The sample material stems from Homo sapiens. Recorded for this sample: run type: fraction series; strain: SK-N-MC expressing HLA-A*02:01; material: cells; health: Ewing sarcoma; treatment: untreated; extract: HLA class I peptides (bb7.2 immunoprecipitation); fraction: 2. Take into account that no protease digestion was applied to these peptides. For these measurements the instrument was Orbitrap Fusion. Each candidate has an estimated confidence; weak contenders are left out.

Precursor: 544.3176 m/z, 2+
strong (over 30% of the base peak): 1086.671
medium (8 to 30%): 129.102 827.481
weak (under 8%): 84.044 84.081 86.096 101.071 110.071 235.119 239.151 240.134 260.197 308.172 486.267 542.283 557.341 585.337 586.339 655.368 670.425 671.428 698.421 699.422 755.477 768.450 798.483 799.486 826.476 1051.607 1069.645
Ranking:
1. GLHPHLISTI: high, 90%
Chemical formula: C50H82N14O13
Error: +1.9 ppm
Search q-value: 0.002
Neutral mass: 1086.621 Da
Order not fixed by the main ion series: G1-H3, P4-H5, S8-I10
Labelled peaks: 86.096: immonium L/I, 110.071: immonium H, 308.172: b3, 542.283: b5, 655.368: b6, 768.450: b7